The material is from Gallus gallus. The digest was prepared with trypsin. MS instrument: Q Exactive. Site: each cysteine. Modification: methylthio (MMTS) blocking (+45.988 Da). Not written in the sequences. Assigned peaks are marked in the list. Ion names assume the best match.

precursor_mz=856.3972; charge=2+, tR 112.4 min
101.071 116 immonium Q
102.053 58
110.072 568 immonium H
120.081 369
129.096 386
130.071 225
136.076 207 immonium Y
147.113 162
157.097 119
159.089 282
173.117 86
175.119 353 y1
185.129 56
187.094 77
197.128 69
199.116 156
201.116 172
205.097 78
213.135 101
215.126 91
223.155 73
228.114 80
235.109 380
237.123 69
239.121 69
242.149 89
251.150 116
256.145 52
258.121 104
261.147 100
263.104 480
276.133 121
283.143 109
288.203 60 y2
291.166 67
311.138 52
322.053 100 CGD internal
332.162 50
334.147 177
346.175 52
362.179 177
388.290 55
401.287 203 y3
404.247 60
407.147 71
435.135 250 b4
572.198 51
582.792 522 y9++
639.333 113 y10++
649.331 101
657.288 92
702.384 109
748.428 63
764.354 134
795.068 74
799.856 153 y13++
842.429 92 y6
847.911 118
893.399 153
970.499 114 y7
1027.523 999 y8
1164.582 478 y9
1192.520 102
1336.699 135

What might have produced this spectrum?
1) ICGDIHGQYYDLLR	0.99

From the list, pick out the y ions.
y1, y2, y3, y6, y7, y8, y9, y10 and y13.

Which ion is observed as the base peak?
Peak m/z 1027.523 -> y8: the last 8 residues (GQYYDLLR), charge 1+.